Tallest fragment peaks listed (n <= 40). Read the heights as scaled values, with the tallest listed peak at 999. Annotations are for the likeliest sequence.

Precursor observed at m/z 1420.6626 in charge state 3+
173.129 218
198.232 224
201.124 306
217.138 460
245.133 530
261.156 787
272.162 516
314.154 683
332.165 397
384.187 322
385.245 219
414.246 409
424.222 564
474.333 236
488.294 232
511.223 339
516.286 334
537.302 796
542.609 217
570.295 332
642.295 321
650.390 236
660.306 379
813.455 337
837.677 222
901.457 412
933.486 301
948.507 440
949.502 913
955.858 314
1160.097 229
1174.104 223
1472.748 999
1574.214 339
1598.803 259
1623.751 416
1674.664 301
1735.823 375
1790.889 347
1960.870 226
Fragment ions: int(LS-CO) 173.129, int(LS) 201.124, a2 217.138, b2 245.133, y2 261.156, int(SLA) 272.162, b3-H2O 314.154, b3 332.165, int(PSQA) 384.187, int(LSLA) 385.245, y3 424.222, a5 488.294, int(AFEY) 511.223, b5 516.286, y4 537.302, y5 650.390, int(PSQAFE) 660.306, y6 813.455, b8 901.457, y12 1472.748
Plausible peptides: {"MLSLAEQQLVDC[Carbamidomethyl]AQDFNNHGC[Carbamidomethyl]QGGLPSQAFEYILYNK with an M+1 precursor": 0.85}
PTMs: carbamidomethylation on C12 and carbamidomethylation on C21; Chemical formula: C185H280N50O60S3; Explained intensity: 58%; Bond coverage: 10 of 36; From protein: Pro-cathepsin H (CTSH, P09668); Species: Homo sapiens; Neutral mass: 4258.966 Da (M+1 peak)

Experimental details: Biological source: Homo sapiens. Experimental condition: clinical group: histologically normal; time: adult; material: monocytes; extract: basic reversed-phase peptide fractionation; method: basic reversed-phase fractionation, LTQ Orbitrap Elite; fraction: 02. Digest: trypsin. Fragmentation mode: HCD.